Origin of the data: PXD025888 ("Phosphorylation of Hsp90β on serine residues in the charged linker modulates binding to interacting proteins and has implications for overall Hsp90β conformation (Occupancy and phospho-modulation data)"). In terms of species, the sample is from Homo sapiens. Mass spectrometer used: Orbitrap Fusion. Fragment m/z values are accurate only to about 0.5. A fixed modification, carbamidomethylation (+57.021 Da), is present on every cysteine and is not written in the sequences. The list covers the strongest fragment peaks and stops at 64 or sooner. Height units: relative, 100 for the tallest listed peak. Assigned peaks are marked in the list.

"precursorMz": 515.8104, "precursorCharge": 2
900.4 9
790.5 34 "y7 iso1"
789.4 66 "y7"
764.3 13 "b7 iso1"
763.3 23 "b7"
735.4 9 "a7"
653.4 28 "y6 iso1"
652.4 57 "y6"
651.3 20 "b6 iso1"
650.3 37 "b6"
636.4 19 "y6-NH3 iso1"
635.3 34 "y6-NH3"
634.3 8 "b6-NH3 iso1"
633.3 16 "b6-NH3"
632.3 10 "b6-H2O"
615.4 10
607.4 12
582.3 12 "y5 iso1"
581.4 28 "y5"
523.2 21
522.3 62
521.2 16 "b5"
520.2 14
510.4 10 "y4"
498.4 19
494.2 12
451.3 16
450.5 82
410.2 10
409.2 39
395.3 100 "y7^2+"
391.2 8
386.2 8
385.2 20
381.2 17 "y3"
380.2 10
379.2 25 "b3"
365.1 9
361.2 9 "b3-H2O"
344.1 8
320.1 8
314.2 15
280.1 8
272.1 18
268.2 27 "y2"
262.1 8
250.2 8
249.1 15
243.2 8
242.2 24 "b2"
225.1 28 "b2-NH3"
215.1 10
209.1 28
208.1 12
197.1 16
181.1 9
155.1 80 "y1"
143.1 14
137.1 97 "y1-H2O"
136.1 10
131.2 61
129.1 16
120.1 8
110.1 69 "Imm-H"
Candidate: LQHAAELIK[Label:13C(6)15N(2)]
Est. probability: 99%
Theoretical neutral mass: 1029.6062 Da; Precursor mass error: +0.0 ppm; Matched intensity: 59%; Bonds covered: 7 of 8; Taxon: Homo sapiens; Observed mass: 1029.606 Da